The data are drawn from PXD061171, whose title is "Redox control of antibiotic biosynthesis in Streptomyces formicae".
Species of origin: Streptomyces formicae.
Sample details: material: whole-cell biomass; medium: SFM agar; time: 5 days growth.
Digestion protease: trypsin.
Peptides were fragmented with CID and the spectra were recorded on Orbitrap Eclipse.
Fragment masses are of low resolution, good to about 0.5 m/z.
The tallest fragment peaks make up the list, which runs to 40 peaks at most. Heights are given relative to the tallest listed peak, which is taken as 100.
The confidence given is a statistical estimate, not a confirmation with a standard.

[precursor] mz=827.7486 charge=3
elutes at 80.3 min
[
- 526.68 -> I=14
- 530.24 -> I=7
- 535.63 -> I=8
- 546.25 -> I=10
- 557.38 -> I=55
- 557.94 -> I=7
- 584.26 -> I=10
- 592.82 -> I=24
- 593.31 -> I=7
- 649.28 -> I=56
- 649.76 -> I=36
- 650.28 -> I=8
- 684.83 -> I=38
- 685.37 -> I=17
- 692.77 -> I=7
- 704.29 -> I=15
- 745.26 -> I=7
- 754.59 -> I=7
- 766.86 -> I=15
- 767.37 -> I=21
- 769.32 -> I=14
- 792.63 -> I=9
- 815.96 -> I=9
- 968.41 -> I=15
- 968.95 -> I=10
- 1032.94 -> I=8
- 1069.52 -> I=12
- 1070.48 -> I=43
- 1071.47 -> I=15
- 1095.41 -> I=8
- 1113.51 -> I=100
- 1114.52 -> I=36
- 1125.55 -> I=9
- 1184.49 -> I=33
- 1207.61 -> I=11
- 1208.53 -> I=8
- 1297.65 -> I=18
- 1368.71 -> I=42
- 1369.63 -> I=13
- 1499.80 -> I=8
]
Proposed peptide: [+304.2071]-DYWTSLNLAPQENVEGQGR (confidence 90%)
Modified residues: a TMTpro tag on the N-terminus; Bonds covered: 8 of 18; Source protein: Bifunctional protein (KY5_1314c, A0A291Q3Z8); Taxon: Streptomyces formicae; Observed mass: 2480.224 Da; Order not shown by the fragments: D1-W3, T4-L6, P10-V14, G16-Q17, G18-R19
Explained peaks:
[
- 526.68 -> I=14 ?
- 530.24 -> I=7 ?
- 535.63 -> I=8 ?
- 546.25 -> I=10 y5
- 557.38 -> I=55 y10++
- 557.94 -> I=7 ?
- 584.26 -> I=10 ?
- 592.82 -> I=24 y11++
- 593.31 -> I=7 ?
- 649.28 -> I=56 y12++
- 649.76 -> I=36 ?
- 650.28 -> I=8 ?
- 684.83 -> I=38 b9++
- 685.37 -> I=17 ?
- 692.77 -> I=7 ?
- 704.29 -> I=15 ?
- 745.26 -> I=7 ?
- 754.59 -> I=7 ?
- 766.86 -> I=15 ?
- 767.37 -> I=21 ?
- 769.32 -> I=14 b3
- 792.63 -> I=9 ?
- 815.96 -> I=9 ?
- 968.41 -> I=15 b14++
- 968.95 -> I=10 ?
- 1032.94 -> I=8 b15++
- 1069.52 -> I=12 ?
- 1070.48 -> I=43 b6
- 1071.47 -> I=15 b6 isotope
- 1095.41 -> I=8 y10-H2O
- 1113.51 -> I=100 y10
- 1114.52 -> I=36 y10 isotope
- 1125.55 -> I=9 b17++
- 1184.49 -> I=33 y11 or b7
- 1207.61 -> I=11 ?
- 1208.53 -> I=8 ?
- 1297.65 -> I=18 y12 or b8
- 1368.71 -> I=42 b9
- 1369.63 -> I=13 b9 isotope
- 1499.80 -> I=8 ?
]